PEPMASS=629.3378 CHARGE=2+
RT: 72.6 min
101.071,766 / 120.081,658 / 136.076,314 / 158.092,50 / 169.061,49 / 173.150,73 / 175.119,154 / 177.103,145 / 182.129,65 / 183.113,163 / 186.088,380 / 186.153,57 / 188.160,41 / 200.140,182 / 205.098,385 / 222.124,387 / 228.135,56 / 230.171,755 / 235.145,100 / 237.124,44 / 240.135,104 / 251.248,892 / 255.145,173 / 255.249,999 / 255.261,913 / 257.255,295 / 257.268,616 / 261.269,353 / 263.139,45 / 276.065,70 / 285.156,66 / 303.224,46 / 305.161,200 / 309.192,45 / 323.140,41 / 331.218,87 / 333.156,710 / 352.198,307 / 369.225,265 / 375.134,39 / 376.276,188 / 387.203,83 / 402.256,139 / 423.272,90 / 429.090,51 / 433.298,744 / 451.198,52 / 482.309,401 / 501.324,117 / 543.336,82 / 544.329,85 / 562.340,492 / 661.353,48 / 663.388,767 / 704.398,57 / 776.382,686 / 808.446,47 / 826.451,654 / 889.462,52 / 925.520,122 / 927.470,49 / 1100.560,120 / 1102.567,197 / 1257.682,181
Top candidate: FGQVYTEGK(+229.16), 0.99
Chemical formula: C55[13C]4H89N12[15N]O17
Calculated mass: 1256.6604 Da
Explained intensity: 43%
Bond coverage: 7 of 8
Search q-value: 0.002
Measured neutral mass: 1256.661 Da
Residues whose order the peaks leave open: F1-G2
Annotated peaks:
y(4)	663.388
Q immonium	101.071
intact tag	230.171
y(2)	433.298
b(3)	333.156
F immonium	120.081
y(5)	826.451
y(3)	562.340
b(2)	205.098
Y immonium	136.076
a(3)	305.161
y(1)	376.276
a(2)	177.103
y(6)	925.520
y(3)-H2O	544.329
int. GQV	285.156
y(5)-H2O	808.446

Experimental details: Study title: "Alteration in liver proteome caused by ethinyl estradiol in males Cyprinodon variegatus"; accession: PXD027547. Sample organism: Cyprinodon variegatus. Sample details: run type: fraction series; material: liver; sex: male; TMT mix: 5 ethinyl estradiol 100 ng/L pools and 5 solvent control (DMSO) pools; time: 7 days exposure. The sample was digested using trypsin. Instrument used: LTQ Orbitrap Elite.